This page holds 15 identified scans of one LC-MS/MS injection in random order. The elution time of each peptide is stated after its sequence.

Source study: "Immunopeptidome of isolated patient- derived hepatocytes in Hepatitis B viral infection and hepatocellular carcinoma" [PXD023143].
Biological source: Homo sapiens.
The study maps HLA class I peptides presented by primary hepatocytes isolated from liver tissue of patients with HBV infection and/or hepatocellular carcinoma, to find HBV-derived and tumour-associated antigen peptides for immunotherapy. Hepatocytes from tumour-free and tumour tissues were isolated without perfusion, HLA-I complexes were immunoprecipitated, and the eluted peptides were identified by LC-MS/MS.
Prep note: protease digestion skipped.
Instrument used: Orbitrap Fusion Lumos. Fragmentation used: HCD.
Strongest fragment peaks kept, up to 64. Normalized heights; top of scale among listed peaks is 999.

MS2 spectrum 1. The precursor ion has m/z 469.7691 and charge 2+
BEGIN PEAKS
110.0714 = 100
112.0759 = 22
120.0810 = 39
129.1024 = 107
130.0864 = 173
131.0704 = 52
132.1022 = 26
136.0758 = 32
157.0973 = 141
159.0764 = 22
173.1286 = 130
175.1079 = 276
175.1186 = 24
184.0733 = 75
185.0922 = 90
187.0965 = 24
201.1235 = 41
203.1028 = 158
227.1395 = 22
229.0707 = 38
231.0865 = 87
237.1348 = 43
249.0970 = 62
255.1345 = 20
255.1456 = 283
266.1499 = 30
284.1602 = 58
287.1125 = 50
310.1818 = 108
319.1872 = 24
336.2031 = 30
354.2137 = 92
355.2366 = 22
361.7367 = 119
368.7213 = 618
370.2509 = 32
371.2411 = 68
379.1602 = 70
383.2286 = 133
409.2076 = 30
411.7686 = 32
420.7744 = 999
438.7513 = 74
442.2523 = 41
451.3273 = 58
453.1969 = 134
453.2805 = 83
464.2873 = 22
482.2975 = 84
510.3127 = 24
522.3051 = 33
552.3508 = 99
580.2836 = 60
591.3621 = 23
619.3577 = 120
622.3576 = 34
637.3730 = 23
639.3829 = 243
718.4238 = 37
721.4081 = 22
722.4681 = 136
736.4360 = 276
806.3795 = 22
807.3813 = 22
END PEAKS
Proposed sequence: TTPSVVVHV
Confidence: 99%
Alternatives: nothing close
Peak labels: y2 255.1456; y3 354.2137; y4 453.2805; y5 552.3508; y6 639.3829; y7 736.4360; y7++ 368.7213; b2 203.1028; y2-H2O 237.1348; y3-H2O 336.2031; y7-H2O 718.4238; b2-H2O 185.0922; a2 175.1079; internal PSV-H2O 266.1499; internal PSV 284.1602; internal PSVV 383.2286; internal PSVVV 482.2975; internal PSVVVH 619.3577; immonium H 110.0714
Retention time: 52.1 min

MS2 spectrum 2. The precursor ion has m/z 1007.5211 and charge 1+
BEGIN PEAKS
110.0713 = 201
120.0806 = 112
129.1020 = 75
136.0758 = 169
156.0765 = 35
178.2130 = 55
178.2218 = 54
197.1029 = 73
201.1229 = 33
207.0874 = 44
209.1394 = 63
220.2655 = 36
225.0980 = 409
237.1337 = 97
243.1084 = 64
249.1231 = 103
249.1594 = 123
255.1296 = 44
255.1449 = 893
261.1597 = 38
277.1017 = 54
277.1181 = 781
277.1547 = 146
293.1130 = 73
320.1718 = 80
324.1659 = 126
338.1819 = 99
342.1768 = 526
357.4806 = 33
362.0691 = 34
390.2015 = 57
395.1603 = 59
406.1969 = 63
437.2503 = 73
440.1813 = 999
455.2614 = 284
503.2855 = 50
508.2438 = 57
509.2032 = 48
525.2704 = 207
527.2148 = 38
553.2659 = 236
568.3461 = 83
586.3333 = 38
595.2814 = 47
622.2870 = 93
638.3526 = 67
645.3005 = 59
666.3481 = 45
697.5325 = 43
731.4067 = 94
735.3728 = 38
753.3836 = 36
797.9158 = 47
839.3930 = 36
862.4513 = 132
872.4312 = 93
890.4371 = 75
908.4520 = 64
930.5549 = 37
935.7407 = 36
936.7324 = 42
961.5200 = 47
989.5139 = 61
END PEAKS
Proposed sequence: FEYILSHV
Confidence: 99%
Alternatives: nothing close
Peak labels: y2 255.1449; y3 342.1768; y4 455.2614; y5 568.3461; y6 731.4067; b2 277.1181; b3 440.1813; b4 553.2659; b5 666.3481; b6 753.3836; b7 890.4371; y2-H2O 237.1337; y3-H2O 324.1659; y4-H2O 437.2503; b6-H2O 735.3728; b7-H2O 872.4312; a2 249.1231; a4 525.2704; a5 638.3526; precursor-H2O 989.5139; internal SH-CO 197.1029; internal LS 201.1229; internal SH-H2O 207.0874; internal SH 225.0980; internal YI-CO 249.1594; internal YI 277.1547; internal EY 293.1130; internal LSH-H2O 320.1718; internal LSH 338.1819; internal EYI 406.1969; immonium H 110.0713; immonium F 120.0806; immonium Y 136.0758
Retention time: 69.6 min

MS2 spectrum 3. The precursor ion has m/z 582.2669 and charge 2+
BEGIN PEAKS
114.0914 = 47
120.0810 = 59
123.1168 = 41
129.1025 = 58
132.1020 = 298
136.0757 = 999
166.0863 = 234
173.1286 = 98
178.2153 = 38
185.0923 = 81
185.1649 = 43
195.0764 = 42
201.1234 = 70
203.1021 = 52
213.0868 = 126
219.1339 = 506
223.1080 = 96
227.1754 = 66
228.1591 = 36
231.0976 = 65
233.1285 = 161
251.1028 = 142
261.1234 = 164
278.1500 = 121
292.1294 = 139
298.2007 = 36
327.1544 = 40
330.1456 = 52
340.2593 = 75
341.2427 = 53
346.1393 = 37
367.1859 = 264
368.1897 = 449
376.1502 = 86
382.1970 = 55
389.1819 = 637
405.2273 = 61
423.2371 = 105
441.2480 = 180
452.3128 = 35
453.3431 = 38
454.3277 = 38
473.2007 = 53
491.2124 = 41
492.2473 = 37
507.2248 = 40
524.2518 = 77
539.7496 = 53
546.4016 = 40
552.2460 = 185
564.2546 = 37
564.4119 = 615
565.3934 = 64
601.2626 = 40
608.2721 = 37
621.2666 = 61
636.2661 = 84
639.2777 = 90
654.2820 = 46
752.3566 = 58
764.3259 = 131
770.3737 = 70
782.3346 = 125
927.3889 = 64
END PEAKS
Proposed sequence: ETYPYQYSL
Confidence: 99%
Alternatives: nothing close
Peak labels: y1 132.1020; y2 219.1339; y3 382.1970; y6 770.3737; b2 231.0976; b4 491.2124; b5 654.2820; b6 782.3346; y1-H2O 114.0914; y2-H2O 201.1234; y4-H2O 492.2473; y6-H2O 752.3566; b2-H2O 213.0868; b3-H2O 376.1502; b4-H2O 473.2007; b5-H2O 636.2661; b6-H2O 764.3259; b7-H2O 927.3889; a2 203.1021; internal PYQ 389.1819; internal YPYQ 552.2460; internal PYQYS 639.2777; immonium Y 136.0757
Retention time: 69.2 min

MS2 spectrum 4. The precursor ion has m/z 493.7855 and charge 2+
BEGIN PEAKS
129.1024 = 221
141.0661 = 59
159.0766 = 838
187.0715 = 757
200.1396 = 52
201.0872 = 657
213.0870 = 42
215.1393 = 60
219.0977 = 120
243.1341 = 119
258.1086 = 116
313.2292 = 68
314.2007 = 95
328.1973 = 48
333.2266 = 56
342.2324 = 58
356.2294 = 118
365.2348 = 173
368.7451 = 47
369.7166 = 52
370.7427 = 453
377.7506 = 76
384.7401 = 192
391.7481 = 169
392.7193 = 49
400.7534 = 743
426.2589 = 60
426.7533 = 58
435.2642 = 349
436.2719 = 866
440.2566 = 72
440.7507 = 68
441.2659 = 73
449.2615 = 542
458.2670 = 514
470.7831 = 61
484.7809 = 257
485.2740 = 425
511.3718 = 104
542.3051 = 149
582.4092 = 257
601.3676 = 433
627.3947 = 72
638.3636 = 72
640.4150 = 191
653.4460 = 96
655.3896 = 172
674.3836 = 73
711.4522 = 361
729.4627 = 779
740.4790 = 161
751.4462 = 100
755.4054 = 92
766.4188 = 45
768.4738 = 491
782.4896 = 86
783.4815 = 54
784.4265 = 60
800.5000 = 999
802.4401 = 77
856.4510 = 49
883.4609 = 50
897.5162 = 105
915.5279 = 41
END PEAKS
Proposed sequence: DAAKRLLEA
Confidence: 99%
Alternatives: nothing close
Peak labels: y2 219.0977; y5 601.3676; y6 729.4627; y6++ 365.2348; y7 800.5000; y7++ 400.7534; y8++ 436.2719; b2 187.0715; b3 258.1086; b5 542.3051; b6 655.3896; b6++ 328.1973; b7 768.4738; b7++ 384.7401; b8 897.5162; b8++ 449.2615; y2-H2O 201.0872; y6-H2O 711.4522; y6-H2O++ 356.2294; y7-H2O 782.4896; y7-H2O++ 391.7481; b6-NH3 638.3636; b7-NH3 751.4462; b8-H2O++ 440.2566; b8-NH3++ 440.7507; a2 159.0766; a6 627.3947; a7 740.4790; precursor-H2O++ 484.7809; precursor-NH3++ 485.2740; internal AK 200.1396; internal LE-CO 215.1393; internal LE 243.1341; internal KRLL 511.3718
Retention time: 40.7 min

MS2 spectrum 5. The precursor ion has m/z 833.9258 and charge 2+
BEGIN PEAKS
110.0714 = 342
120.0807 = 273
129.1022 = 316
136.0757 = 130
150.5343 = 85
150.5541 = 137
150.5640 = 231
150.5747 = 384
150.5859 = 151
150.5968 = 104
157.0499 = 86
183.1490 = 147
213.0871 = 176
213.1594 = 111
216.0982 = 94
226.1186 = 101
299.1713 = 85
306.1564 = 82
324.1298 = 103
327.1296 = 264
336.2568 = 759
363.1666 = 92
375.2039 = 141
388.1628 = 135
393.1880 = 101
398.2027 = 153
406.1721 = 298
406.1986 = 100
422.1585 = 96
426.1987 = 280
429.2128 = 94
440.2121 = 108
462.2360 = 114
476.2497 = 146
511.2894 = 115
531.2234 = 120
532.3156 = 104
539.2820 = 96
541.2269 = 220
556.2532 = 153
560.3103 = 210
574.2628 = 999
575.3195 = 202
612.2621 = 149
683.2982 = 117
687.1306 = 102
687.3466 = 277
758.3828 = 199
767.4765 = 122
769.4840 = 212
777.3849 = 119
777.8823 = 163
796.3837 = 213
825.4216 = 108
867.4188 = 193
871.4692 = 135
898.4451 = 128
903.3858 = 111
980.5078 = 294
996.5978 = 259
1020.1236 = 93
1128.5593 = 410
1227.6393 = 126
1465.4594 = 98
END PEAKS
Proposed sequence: IPDNVDAALALPAHSY
Confidence: 99%
Alternatives: nothing close
Peak labels: y3 406.1721; y5 574.2628; y6 687.3466; y7 758.3828; y8 871.4692; y11 1128.5593; y12 1227.6393; y15++ 777.3849; b4 440.2121; b5 539.2820; b8 796.3837; b10 980.5078; y3-H2O 388.1628; y5-H2O 556.2532; a2 183.1490; a5 511.2894; internal PAH 306.1564; internal PDN 327.1296; internal PAHS 393.1880; internal PDNV 426.1987; internal PDNVD 541.2269; internal PDNVDA 612.2621; immonium H 110.0714; immonium Y 136.0757; y15++ 13C 777.8823
Retention time: 71.8 min

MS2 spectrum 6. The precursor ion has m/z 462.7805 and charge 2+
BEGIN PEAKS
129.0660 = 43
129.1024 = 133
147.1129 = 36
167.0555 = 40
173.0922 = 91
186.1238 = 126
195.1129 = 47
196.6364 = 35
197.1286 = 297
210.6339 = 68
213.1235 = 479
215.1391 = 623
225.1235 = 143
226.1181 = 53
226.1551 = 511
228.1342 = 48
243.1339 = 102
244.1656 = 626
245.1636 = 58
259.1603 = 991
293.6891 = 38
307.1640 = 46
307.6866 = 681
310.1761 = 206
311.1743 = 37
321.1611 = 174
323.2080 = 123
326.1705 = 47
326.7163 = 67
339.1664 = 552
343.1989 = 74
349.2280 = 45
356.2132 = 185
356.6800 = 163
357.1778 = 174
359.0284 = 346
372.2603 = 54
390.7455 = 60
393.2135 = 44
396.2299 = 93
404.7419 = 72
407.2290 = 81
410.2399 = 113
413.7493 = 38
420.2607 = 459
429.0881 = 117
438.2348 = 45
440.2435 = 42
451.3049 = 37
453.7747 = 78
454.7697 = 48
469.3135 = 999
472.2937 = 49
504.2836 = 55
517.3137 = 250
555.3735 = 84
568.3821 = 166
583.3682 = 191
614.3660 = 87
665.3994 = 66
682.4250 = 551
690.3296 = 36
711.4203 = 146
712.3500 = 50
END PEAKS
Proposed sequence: EINVPKPK
Confidence: 99%
Alternatives: nothing close
Peak labels: y1 147.1129; y2 244.1656; y3 372.2603; y4 469.3135; y5 568.3821; y6 682.4250; b2 243.1339; b3 357.1778; y1-H2O 129.1024; y4-H2O 451.3049; y6-NH3 665.3994; b2-H2O 225.1235; b3-H2O 339.1664; b4-H2O 438.2348; a2 215.1391; precursor-H2O++ 453.7747; internal NVP 311.1743
Likely interfering peptide: KPPPPPPPP, charge 2, m/z 462.27; its peaks: y2 213.1235; b2 226.1551; y3 310.1761; b3 323.2080; y4 407.2290; b4 420.2607; y5 504.2836; b5 517.3137; b6 614.3660; b7 711.4203
Retention time: 33.4 min

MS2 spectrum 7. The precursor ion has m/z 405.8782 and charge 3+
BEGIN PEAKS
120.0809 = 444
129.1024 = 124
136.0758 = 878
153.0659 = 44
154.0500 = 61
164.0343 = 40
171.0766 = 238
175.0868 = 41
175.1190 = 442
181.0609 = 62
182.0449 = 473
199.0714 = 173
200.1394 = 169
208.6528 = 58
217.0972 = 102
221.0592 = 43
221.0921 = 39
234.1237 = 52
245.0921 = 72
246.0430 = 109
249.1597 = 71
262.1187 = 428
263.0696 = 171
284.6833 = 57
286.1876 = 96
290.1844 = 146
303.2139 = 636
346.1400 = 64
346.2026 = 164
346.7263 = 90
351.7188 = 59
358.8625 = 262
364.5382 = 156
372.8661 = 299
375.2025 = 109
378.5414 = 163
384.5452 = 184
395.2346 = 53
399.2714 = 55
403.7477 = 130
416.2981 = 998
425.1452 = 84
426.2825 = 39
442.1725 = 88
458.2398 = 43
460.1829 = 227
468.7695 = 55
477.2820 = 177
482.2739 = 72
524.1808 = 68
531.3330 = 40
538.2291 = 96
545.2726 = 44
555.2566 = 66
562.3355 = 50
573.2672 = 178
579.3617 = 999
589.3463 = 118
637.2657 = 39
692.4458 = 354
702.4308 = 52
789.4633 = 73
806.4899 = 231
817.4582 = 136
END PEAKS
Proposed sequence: DM[Oxidation]FNIYIKR
Confidence: 99%
Alternatives: nothing close
Peak labels: y1 175.1190; y2 303.2139; y3 416.2981; y3++ 208.6528; y4 579.3617; y4++ 290.1844; y5 692.4458; y5++ 346.7263; y6 806.4899; y6++ 403.7477; y7++ 477.2820; b2 263.0696; b4 524.1808; b5 637.2657; y2-NH3 286.1876; y3-NH3 399.2714; y3-NH3++ 200.1394; y4-NH3 562.3355; y6-NH3 789.4633; y6-NH3++ 395.2346; y7-NH3++ 468.7695; b2-CH4SO 199.0714; b3-CH4SO 346.1400; b4-CH4SO 460.1829; b5-CH4SO 573.2672; precursor-CH4SO+++ 384.5452; internal FN-CO 234.1237; internal FN 262.1187; internal FNI 375.2025; immonium F 120.0809; immonium Y 136.0758
Retention time: 53.8 min

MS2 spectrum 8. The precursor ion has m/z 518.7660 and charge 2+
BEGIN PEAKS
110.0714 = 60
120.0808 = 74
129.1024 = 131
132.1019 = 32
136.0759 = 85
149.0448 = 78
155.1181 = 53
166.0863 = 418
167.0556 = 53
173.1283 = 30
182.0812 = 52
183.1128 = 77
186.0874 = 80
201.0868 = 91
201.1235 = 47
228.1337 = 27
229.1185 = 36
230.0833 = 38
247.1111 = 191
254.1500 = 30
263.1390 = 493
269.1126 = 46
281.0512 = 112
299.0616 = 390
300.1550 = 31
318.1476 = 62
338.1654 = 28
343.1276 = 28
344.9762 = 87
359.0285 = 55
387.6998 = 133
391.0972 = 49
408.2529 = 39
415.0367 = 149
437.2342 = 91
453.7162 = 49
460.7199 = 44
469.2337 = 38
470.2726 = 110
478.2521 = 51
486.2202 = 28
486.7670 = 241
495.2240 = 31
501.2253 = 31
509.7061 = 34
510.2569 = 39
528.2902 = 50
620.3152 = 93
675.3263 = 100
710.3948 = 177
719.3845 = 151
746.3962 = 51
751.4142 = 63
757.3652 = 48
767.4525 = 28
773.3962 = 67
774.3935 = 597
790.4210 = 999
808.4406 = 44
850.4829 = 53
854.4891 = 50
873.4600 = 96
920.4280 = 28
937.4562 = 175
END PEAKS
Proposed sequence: VM[Oxidation]AVRSNPF
Confidence: 99%
Alternatives: nothing close
Peak labels: y1 166.0863; y2 263.1390; y5 620.3152; y6 719.3845; y7 790.4210; y8 937.4562; y8++ 469.2337; b2 247.1111; b3 318.1476; b7 774.3935; b7++ 387.6998; y7-NH3 773.3962; y8-CH4SO 873.4600; y8-NH3 920.4280; y8-CH4SO++ 437.2342; y8-NH3++ 460.7199; b2-CH4SO 183.1128; b3-CH4SO 254.1500; b7-CH4SO 710.3948; b7-NH3 757.3652; a7 746.3962; precursor-CH4SO++ 486.7670; precursor-NH3++ 510.2569; immonium F 120.0808
Retention time: 45.8 min

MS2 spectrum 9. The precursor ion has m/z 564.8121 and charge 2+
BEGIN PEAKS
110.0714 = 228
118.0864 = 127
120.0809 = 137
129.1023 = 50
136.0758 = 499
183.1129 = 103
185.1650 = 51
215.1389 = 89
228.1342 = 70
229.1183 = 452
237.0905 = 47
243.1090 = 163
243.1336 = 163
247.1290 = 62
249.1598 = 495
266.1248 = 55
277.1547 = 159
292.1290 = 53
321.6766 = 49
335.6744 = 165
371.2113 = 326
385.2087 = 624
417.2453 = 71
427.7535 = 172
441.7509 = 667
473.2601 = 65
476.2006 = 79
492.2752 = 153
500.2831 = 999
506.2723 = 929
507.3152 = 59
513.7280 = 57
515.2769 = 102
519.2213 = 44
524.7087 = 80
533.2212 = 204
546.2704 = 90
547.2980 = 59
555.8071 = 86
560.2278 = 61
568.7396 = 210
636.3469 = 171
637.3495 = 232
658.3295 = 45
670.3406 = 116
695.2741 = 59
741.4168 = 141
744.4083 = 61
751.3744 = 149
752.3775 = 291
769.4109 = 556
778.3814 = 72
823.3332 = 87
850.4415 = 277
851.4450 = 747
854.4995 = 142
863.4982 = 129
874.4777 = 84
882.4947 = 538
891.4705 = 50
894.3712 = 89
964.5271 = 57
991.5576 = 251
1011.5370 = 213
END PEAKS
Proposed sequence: HQRTFVLEV
Confidence: 99%
Alternatives: nothing close
Peak labels: y1 118.0864; y2 247.1290; y7 863.4982; y8 991.5576; b2 266.1248; b5 670.3406; b5++ 335.6744; b6 769.4109; b6++ 385.2087; b7 882.4947; b7++ 441.7509; b8 1011.5370; b8++ 506.2723; y2-H2O 229.1183; b6-NH3 752.3775; a6 741.4168; a7 854.4995; precursor-H2O++ 555.8071; internal LE-CO 215.1389; internal LE 243.1336; immonium H 110.0714; immonium F 120.0809
Retention time: 58.2 min

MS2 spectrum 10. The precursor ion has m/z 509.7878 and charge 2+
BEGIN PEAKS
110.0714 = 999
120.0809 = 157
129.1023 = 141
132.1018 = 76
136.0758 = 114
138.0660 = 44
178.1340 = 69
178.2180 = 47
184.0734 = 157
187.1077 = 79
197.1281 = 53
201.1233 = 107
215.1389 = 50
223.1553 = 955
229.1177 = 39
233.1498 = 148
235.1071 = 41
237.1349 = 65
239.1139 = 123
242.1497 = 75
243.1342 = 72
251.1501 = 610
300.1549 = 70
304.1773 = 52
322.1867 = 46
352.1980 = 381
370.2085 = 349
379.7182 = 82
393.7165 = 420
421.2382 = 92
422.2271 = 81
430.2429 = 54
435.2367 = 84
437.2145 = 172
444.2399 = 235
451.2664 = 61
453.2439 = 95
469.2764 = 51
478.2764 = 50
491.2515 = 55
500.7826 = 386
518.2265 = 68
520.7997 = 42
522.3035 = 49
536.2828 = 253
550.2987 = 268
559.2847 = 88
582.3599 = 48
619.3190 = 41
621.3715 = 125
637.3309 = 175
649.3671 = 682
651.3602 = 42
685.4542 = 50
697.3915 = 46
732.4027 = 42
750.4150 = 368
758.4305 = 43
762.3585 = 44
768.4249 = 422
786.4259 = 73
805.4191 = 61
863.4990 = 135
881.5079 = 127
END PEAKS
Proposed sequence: HIADIVHTL
Confidence: 99%
Alternatives: nothing close
Peak labels: y1 132.1018; y2 233.1498; y3 370.2085; y4 469.2764; y5 582.3599; y6 697.3915; y7 768.4249; y8 881.5079; b2 251.1501; b3 322.1867; b4 437.2145; b5 550.2987; b6 649.3671; b7 786.4259; b7++ 393.7165; b8++ 444.2399; y2-H2O 215.1389; y3-H2O 352.1980; y4-H2O 451.2664; y7-H2O 750.4150; y8-H2O 863.4990; b3-H2O 304.1773; b8-H2O++ 435.2367; a2 223.1553; a5 522.3035; a6 621.3715; a7 758.4305; precursor-H2O++ 500.7826; internal DI-CO 201.1233; internal DI 229.1177; internal VH 237.1349; internal HT 239.1139; internal IAD 300.1549; immonium H 110.0714
Retention time: 56.4 min

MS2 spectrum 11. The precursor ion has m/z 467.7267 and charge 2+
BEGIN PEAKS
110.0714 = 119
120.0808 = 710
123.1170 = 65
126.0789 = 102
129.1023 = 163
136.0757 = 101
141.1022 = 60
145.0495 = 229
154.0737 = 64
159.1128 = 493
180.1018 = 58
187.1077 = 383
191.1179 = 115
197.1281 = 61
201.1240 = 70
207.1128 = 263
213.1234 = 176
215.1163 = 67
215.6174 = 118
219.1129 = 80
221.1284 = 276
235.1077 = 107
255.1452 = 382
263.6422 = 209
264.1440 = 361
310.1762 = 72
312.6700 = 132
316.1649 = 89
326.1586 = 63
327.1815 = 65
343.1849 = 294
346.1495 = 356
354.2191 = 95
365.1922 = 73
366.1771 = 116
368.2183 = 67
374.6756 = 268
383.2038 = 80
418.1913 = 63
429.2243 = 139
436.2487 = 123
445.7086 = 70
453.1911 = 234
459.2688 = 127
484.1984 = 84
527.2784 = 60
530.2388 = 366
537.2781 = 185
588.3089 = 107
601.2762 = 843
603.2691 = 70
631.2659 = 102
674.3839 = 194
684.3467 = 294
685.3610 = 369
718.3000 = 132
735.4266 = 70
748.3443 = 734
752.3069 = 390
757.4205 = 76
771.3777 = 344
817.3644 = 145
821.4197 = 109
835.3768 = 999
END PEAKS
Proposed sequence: VSFAM[Oxidation]QHV
Confidence: 99%
Alternatives: nothing close
Peak labels: y2 255.1452; y3 383.2038; y4 530.2388; y5 601.2762; y6 748.3443; y6++ 374.6756; y7 835.3768; y7++ 418.1913; b2 187.1077; b7 817.3644; y3-H2O 365.1922; y3-NH3 366.1771; y5-CH4SO 537.2781; y6-CH4SO 684.3467; y7-CH4SO 771.3777; b3-H2O 316.1649; a2 159.1128; internal FA-CO 191.1179; internal SF-CO 207.1128; internal FA 219.1129; internal SF 235.1077; internal AM[Oxidation]QH 484.1984; immonium H 110.0714; immonium F 120.0808
Retention time: 42.6 min

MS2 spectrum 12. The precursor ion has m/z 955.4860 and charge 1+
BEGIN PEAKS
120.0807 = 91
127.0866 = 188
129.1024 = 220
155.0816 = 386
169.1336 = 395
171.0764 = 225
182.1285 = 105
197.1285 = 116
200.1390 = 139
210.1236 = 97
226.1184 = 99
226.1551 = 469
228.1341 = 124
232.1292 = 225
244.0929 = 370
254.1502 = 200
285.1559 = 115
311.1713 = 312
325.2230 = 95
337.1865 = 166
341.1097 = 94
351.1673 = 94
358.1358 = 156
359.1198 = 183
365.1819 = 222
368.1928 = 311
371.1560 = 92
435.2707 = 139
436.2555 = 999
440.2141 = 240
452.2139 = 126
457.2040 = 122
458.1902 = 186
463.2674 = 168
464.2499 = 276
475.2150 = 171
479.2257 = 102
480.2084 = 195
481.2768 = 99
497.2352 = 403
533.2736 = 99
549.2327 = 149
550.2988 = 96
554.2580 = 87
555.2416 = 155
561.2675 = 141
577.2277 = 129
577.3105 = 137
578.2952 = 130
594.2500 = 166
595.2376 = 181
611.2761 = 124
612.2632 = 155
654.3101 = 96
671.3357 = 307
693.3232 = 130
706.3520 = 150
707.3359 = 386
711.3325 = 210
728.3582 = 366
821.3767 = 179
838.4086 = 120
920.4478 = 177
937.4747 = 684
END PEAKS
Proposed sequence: QVGPVNENV
Confidence: 99%
Alternatives: nothing close
Peak labels: y2 232.1292; y4 475.2150; y6 671.3357; y7 728.3582; b2 228.1341; b3 285.1559; b5 481.2768; b8 838.4086; y4-H2O 457.2040; y4-NH3 458.1902; y6-NH3 654.3101; y7-NH3 711.3325; b4-NH3 365.1819; b5-H2O 463.2674; b5-NH3 464.2499; b6-H2O 577.3105; b6-NH3 578.2952; b7-H2O 706.3520; b7-NH3 707.3359; b8-NH3 821.3767; a2 200.1390; precursor-H2O 937.4747; internal VGP 254.1502; internal PVN 311.1713; internal NEN 358.1358; internal GPVN 368.1928; internal PVNE 440.2141; internal PVNEN 554.2580
Retention time: 45.3 min

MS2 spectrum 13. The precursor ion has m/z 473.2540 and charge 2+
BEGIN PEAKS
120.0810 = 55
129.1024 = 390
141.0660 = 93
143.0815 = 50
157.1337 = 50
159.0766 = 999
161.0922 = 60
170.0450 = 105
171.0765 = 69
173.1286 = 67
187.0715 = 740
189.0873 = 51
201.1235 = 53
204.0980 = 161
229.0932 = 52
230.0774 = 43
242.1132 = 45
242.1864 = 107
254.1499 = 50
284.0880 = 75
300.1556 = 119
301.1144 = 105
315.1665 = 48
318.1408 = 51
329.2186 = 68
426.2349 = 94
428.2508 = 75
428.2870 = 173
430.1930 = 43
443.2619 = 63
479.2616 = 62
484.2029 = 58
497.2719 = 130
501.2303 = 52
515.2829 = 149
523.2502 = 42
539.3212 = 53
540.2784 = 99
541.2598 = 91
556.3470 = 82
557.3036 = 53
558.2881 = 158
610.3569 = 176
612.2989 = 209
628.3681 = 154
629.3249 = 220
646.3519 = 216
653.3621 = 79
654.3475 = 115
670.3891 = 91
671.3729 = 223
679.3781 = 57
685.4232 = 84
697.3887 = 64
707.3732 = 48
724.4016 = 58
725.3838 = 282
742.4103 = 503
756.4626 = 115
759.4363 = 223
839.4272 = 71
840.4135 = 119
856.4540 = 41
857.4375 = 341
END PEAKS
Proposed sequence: DALKSINNA
Confidence: 99%
Alternatives: nothing close
Peak labels: y2 204.0980; y3 318.1408; y6 646.3519; y7 759.4363; b2 187.0715; b3 300.1556; b4 428.2508; b5 515.2829; b6 628.3681; b7 742.4103; b8 856.4540; y3-NH3 301.1144; y5-NH3 501.2303; y6-NH3 629.3249; y6-NH3++ 315.1665; b5-H2O 497.2719; b6-H2O 610.3569; b7-H2O 724.4016; b7-NH3 725.3838; b8-NH3 839.4272; a2 159.0766; internal SI-CO 173.1286; internal SI 201.1235; internal NN 229.0932; internal LK 242.1864; internal LKS 329.2186; internal KSIN 443.2619
Retention time: 37.0 min

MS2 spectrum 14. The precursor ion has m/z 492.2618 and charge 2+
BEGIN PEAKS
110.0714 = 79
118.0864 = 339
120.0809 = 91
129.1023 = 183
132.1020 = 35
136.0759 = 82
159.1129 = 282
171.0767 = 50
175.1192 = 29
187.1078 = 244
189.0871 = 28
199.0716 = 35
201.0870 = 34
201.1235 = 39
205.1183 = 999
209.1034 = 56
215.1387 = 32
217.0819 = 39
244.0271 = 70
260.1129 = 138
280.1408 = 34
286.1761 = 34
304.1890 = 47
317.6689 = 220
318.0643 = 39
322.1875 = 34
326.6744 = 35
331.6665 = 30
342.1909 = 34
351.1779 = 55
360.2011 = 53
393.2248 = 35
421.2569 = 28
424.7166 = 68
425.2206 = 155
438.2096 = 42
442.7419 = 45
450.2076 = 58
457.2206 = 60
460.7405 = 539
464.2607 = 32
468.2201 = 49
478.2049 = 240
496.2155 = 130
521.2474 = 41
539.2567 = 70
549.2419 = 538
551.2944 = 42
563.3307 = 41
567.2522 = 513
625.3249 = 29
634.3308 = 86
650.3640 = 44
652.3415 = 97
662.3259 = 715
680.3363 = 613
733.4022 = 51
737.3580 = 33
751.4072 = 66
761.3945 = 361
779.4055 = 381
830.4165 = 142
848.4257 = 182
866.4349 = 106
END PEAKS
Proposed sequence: ESAAHAIVSV
Confidence: 99%
Alternatives: nothing close
Peak labels: y1 118.0864; y2 205.1183; y3 304.1890; b2 217.0819; b5 496.2155; b6 567.2522; b7 680.3363; b8 779.4055; b9 866.4349; y2-H2O 187.1078; y3-H2O 286.1761; b2-H2O 199.0716; b5-H2O 478.2049; b6-H2O 549.2419; b7-H2O 662.3259; b7-H2O++ 331.6665; b8-H2O 761.3945; b9-H2O 848.4257; b9-H2O++ 424.7166; a2 189.0871; a5 468.2201; a6 539.2567; a7 652.3415; a8 751.4072; internal AH 209.1034; internal AAH 280.1408; internal HAI 322.1875; internal AAHA 351.1779; internal AHAI 393.2248; internal HAIV 421.2569; immonium H 110.0714
Retention time: 48.4 min

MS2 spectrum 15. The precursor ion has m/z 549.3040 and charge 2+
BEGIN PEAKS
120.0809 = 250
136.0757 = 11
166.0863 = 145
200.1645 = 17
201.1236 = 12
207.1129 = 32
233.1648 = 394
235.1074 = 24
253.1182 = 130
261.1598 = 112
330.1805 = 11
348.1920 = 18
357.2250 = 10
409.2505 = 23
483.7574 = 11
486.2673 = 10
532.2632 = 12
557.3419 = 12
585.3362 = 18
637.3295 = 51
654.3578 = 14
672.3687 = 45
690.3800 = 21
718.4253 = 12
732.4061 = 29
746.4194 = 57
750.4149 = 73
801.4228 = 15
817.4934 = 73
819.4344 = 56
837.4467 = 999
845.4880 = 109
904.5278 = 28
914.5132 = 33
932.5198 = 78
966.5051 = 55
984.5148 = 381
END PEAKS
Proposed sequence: IFSIREVSF
Confidence: 99%
Alternatives: nothing close
Peak labels: y1 166.0863; y2 253.1182; y5 637.3295; y6 750.4149; y7 837.4467; y8 984.5148; b2 261.1598; b3 348.1920; b6 746.4194; b7 845.4880; b8 932.5198; y2-H2O 235.1074; y6-H2O 732.4061; y7-H2O 819.4344; y8-H2O 966.5051; y8-H2O++ 483.7574; b3-H2O 330.1805; b8-H2O 914.5132; a2 233.1648; a6 718.4253; a7 817.4934; a8 904.5278; internal SI 201.1236; internal SIR 357.2250; internal SIRE 486.2673; immonium F 120.0809
Retention time: 77.0 min